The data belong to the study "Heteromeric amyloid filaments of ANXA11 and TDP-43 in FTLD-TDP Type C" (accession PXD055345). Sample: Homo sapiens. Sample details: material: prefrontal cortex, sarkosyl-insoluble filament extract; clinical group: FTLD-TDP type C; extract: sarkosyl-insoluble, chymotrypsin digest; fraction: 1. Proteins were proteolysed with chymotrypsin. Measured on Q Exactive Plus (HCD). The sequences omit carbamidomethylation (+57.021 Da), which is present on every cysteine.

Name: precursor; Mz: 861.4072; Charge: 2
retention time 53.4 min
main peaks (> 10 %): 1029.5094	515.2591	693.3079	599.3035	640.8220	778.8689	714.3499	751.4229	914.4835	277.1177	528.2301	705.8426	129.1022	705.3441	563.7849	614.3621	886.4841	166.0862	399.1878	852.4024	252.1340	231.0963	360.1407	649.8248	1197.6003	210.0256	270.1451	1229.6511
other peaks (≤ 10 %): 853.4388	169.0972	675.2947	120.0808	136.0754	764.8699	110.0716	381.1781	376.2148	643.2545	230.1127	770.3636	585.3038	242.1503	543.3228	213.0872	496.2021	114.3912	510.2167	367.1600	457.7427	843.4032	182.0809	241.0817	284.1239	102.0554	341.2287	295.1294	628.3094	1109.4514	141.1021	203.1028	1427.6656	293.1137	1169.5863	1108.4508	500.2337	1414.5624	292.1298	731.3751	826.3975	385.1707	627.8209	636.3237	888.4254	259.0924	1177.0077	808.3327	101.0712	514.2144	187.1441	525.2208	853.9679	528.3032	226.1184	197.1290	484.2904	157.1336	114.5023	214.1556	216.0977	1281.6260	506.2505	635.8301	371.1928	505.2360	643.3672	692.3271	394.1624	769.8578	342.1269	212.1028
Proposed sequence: AIRTTAHYDPATEEF
Chance of being right: 99%
Could also be: none
Chemical formula: C76H112N20O26; Calculated mass: 1720.8057 Da; Precursor error: -3.4 ppm; Bonds covered: 11 of 14; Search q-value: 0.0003; Protein match: Peroxisomal acyl-coenzyme A oxidase 3 (ACOX3, O15254); Organism: Homo sapiens; Measured neutral mass: 1720.800 Da; Residues the ladder does not order: A1-R3
Peak assignments: 102.0554 is imm(E) | 110.0716 is imm(H) | 120.0808 is imm(F) | 136.0754 is imm(Y) | 141.1021 is int. PA-CO | 157.1336 is a2+ | 166.0862 is y1+ | 169.0972 is int. PA | 203.1028 is int. TT | 213.0872 is int. DP | 231.0963 is int. TE | 241.0817 is int. EE-H2O | 252.1340 is int. PAT-H2O | 259.0924 is int. EE | 270.1451 is int. PAT | 277.1177 is y2-H2O+ | 284.1239 is int. DPA | 295.1294 is y2+ | 341.2287 is b3+ | 342.1269 is int. TEE-H2O | 360.1407 is int. TEE | 376.2148 is b7++ | 385.1707 is int. DPAT | 399.1878 is int. PATE | 457.7427 is b8++ | 506.2505 is b9-H2O++ | 515.2591 is b9++ | 525.2208 is y4+ | 528.2301 is int. PATEE | 543.3228 is b5+ | 563.7849 is b10++ | 599.3035 is b11++ | 614.3621 is b6+ | 640.8220 is b12-H2O++ | 649.8248 is b12++ | 675.2947 is y6-H2O+ | 693.3079 is y6+ | 705.3441 is b13-H2O++ | 705.8426 is b13-NH3++ | 714.3499 is b13++ | 751.4229 is b7+ | 769.8578 is b14-H2O++ | 770.3636 is b14-NH3++ | 778.8689 is b14++ | 808.3327 is y7+ | 852.4024 is p-H2O++ | 886.4841 is a8+ | 914.4835 is b8+ | 1029.5094 is b9+ | 1108.4508 is y9+ | 1109.4514 is y9+ 13C | 1197.6003 is b11+ | 1281.6260 is b12-NH3+